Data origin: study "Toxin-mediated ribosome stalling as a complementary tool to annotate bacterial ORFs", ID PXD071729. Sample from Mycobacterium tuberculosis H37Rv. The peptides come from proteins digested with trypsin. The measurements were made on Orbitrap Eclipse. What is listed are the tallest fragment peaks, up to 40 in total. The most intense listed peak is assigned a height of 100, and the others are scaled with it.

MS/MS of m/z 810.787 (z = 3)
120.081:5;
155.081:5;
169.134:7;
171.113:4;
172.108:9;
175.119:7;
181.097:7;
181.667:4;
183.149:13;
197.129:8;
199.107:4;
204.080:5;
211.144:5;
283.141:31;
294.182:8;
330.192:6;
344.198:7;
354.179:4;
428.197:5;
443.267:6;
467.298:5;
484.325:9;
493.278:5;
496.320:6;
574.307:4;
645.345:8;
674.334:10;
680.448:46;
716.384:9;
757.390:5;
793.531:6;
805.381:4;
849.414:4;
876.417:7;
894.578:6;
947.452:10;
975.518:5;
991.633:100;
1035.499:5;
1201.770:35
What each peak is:
y1: 175.12
y4: 484.33
y6: 680.45
y7: 793.53
y8: 894.58
y9: 991.63
y9^2: 496.32
y11: 1201.77
b4: 428.20
b6: 674.33
b7: 805.38
b8: 876.42
b9: 947.45
y4-NH3: 467.30
a2: 204.08
internal PG: 155.08
internal PV-CO: 169.13
internal PT-CO: 171.11
internal PT-H2O: 181.10
internal PL-CO: 183.15
internal PV: 197.13
internal PT: 199.11
internal PL: 211.14
internal PGQ: 283.14
internal PVP: 294.18
internal PVF: 344.20
internal APGQ: 354.18
internal PVFV: 443.27
internal PGQPL: 493.28
internal PVFVM: 574.31
internal PVFVMA: 645.35
immonium F: 120.08
First choice: C[Carbamidomethyl]APVFVMAAPGQPLPTLPVPVLR
Conf.: 0.99
Modifications: carbamidomethylation on C1
Theoretical neutral mass: 2429.3327 Da
Share of listed intensity explained: 90%
Cleavages seen: 12 of 22
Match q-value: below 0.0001
Source protein: Probable molybdenum cofactor guanylyltransferase (mobA, P9WJQ9)
Species: Mycobacterium tuberculosis
Neutral mass: 2429.339 Da
Order taken from the database: C1-V4, F5-V6, P10-Q12, P13-L14, P18-V19, P20-L22